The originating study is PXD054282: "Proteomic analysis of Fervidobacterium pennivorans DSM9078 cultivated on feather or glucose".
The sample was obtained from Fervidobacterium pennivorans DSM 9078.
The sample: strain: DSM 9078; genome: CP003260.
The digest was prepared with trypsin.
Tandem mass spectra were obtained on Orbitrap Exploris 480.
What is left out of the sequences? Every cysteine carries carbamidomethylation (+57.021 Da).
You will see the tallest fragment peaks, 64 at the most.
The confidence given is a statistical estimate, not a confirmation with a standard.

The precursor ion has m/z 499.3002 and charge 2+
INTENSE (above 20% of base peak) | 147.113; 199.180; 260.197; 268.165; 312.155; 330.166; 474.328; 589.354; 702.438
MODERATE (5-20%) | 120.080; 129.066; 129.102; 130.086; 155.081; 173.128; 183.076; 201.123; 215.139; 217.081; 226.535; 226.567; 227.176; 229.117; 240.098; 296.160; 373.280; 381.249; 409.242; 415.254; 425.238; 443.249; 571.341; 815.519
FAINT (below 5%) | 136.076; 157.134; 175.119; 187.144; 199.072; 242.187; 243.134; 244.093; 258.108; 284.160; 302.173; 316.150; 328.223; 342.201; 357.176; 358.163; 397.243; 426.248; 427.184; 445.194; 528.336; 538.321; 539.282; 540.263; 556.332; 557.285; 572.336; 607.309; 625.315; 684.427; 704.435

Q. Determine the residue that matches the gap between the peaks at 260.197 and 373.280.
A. Gap of 113.083 observed, consistent with residue mass 113.084 for leucine or isoleucine (L/I).

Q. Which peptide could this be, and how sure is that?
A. [Gln->pyro-Glu]-QAIIDTLIK (confidence 99%)

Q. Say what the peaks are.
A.
129.102	y1-H2O
130.086	y1-NH3
147.113	y1
155.081	a2
183.076	b2
187.144	TL-CO internal
199.072	DT-H2O internal
199.180	II-CO internal
201.123	ID-CO internal
215.139	TL internal
217.081	DT internal
227.176	II internal
229.117	ID internal
242.187	y2-H2O
260.197	y2
268.165	a3
296.160	b3
312.155	IDT-H2O internal
328.223	TLI internal
330.166	IDT internal
342.201	IID internal
373.280	y3
381.249	a4
409.242	b4
443.249	IIDT internal
474.328	y4
571.341	y5-H2O
589.354	y5
607.309	b6-H2O
625.315	b6
684.427	y6-H2O
702.438	y6
815.519	y7